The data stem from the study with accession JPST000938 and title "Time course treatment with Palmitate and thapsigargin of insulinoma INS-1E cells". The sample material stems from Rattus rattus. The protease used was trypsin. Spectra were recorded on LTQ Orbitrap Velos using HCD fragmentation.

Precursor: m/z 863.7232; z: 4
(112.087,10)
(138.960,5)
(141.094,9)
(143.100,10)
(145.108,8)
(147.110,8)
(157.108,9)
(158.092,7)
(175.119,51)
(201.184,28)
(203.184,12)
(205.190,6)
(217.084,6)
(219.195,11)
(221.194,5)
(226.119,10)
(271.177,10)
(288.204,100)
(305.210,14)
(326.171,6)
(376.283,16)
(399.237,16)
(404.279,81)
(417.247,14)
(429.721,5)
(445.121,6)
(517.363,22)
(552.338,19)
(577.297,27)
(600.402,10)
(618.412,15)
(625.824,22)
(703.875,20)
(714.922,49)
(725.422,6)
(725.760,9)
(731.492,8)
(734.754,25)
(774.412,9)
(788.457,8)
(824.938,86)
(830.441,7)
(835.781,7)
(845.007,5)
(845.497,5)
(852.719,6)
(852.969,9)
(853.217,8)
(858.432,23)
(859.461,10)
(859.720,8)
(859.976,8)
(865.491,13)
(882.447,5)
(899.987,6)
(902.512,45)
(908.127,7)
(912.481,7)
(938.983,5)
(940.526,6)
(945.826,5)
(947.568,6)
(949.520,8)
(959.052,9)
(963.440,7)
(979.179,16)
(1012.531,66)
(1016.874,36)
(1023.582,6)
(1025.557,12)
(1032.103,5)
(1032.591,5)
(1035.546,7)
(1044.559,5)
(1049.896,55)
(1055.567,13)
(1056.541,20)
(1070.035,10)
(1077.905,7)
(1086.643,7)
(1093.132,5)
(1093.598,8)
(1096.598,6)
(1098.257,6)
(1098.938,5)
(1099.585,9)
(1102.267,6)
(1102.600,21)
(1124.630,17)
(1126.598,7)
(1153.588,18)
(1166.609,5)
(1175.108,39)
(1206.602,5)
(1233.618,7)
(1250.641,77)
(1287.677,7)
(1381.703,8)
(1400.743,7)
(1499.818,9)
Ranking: {"(itraq8)-VLTLSERPLDFLDLERPPPTPQSEEIR": "99%"}
Formula: C147[13C]7H251N40[15N]O48; Error: -0.8 ppm; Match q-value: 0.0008
Peaks accounted for:
175.119	y1
288.204	y2
417.247	y3
858.432	y7
429.721	y7^2
1056.541	y9
1153.588	y10
577.297	y10^2
1250.641	y11
625.824	y11^2
703.875	y12^2
824.938	y14^2
882.447	y15^2
938.983	y16^2
1012.531	y17^2
1070.035	y18^2
1175.108	y20^2
835.781	y21^3
979.179	y25^3
1016.874	y26^3
404.279	b1
517.363	b2
618.412	b3
731.492	b4
947.568	b6
552.338	b7^2
714.922	b10^2
788.457	b11^2
845.007	b12^2
902.512	b13^2
959.052	b14^2
1023.582	b15^2
734.754	b16^3
865.491	b20^3
940.526	b22^3
1055.567	b25^3
157.108	y1-H2O
158.092	y1-NH3
271.177	y2-NH3
399.237	y3-H2O
1233.618	y11-NH3
1166.609	y20-NH3^2
600.402	b3-H2O
1086.643	b7-NH3
376.283	a1
859.461	p-NH3^4
217.084	internal SE
226.119	internal PQ
326.171	internal PLD
112.087	imm. R-NH3
305.210	tag ion
845.497	b12^2+i
859.720	p-NH3^4+i
859.976	p-NH3^4+2i